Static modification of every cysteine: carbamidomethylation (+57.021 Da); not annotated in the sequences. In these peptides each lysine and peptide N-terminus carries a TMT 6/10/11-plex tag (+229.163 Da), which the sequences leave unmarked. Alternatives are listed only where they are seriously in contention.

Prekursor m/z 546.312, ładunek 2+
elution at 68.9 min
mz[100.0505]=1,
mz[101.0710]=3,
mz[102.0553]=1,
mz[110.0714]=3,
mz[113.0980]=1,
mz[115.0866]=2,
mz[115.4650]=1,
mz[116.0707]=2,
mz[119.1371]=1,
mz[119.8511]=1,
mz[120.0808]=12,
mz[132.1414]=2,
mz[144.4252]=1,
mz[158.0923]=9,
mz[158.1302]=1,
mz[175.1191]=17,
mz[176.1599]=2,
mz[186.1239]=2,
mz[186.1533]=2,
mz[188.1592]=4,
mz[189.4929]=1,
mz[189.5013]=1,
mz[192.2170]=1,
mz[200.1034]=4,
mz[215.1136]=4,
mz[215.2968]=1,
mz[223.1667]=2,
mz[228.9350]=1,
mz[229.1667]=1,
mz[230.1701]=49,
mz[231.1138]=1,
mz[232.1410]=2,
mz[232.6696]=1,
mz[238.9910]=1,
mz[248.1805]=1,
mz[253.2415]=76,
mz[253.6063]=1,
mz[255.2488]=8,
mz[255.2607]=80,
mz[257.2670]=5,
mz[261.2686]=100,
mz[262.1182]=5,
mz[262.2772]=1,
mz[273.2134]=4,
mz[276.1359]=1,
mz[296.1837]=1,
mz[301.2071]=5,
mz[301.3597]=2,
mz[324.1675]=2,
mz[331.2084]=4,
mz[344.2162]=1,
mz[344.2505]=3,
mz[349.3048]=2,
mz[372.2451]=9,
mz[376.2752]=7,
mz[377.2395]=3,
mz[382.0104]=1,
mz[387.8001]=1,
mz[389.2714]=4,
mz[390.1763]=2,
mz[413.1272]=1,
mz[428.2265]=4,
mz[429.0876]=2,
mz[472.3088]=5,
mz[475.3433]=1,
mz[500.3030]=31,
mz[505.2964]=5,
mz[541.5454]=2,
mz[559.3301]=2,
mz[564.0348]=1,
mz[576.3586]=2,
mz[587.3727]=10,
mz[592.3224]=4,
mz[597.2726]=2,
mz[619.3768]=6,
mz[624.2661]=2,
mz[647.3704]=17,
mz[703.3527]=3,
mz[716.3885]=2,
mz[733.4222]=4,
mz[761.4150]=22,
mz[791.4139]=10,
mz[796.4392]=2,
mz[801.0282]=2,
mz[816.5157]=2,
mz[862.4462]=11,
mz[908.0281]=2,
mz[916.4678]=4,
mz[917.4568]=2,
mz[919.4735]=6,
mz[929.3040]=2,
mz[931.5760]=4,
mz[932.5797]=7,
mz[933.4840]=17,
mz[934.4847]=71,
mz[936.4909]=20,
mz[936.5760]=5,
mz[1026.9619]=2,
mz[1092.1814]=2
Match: AAQFNVGR, 0.99
PTMs: only the fixed ones
Theoretical neutral mass: 1090.6086 Da
Explained intensity: 30%
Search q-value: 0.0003
Precursor neutral mass: 1090.609 Da
Stretches of unproven order: none
Fragment matches:
whole tag: 230.1701
b3: 500.3030
b5: 761.4150
y1: 175.1191
b4: 647.3704
imm. F: 120.0808
y7: 791.4139
b2: 372.2451
y1-17: 158.0923
a4: 619.3768
b1: 301.2071
a3: 472.3088
y4-17: 428.2265
a5: 733.4222
y2-17: 215.1136
y3: 331.2084
a1: 273.2134
y5: 592.3224
a2: 344.2505
y6-17: 703.3527
imm. Q: 101.0710
y2: 232.1410
internal-QFN: 390.1763

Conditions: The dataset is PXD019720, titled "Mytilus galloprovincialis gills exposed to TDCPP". This sample is of Mytilus galloprovincialis origin. Recorded for this sample: run type: fraction series; material: gills; mixed conditions: control, solvent control (acetone) and TDCPP 10 µg/L at 7 and 28 days; extract: high pH reversed-phase peptide fraction; fraction: fraction 6. The proteins had been digested by trypsin. Which instrument? LTQ Orbitrap Elite.